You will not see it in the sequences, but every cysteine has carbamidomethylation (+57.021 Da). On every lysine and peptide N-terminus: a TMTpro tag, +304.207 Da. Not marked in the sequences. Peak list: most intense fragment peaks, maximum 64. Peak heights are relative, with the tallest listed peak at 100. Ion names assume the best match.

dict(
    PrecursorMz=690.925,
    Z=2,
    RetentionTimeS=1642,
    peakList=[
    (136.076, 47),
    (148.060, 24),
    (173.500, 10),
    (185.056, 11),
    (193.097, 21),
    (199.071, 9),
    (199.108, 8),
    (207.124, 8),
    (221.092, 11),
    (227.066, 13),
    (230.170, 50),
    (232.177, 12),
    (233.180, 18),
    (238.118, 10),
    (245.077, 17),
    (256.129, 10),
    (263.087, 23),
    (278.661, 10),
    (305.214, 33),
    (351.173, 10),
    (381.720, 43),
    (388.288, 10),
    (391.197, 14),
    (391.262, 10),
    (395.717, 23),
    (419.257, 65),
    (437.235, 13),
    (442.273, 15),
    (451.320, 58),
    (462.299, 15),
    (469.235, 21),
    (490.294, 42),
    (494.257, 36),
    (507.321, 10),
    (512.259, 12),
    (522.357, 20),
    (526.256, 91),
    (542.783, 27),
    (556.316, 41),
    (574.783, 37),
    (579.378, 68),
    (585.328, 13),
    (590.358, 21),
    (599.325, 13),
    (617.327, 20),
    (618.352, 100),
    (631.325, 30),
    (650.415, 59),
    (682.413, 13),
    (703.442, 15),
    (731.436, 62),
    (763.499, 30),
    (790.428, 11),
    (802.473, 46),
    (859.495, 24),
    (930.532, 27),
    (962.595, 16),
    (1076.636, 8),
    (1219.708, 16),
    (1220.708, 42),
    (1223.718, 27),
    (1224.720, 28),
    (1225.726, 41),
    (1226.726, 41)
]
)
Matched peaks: [(451.320, "y1"), (522.357, "y2"), (579.378, "y3"), (650.415, "y4"), (763.499, "y5"), (962.595, "y7"), (419.257, "b1"), (490.294, "b2"), (618.352, "b3"), (731.436, "b4"), (802.473, "b5"), (859.495, "b6"), (930.532, "b7"), (391.262, "a1"), (462.299, "a2"), (590.358, "a3"), (703.442, "a4"), (682.413, "p-NH3++"), (305.214, "tag ion")]
Best hit: NAQLAGAK
Certainty: high, 99%
Chemical formula: C48[13C]14H107N13[15N]4O17
Theoretical neutral mass: 1379.8382 Da
Bond coverage: 7 of 7
Source protein: Glutamate carboxypeptidase 2 (Folh1, P70627)
Position in protein: 218-225
Species: Rattus norvegicus
Stretches of unproven order: none

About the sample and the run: Taxonomy: Rattus norvegicus. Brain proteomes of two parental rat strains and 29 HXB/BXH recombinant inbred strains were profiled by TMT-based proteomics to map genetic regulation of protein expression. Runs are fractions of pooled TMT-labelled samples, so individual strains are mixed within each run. Recorded for this sample: material: whole brain. The enzyme used for digestion was trypsin. MS/MS on Orbitrap Fusion, fragmentation by HCD.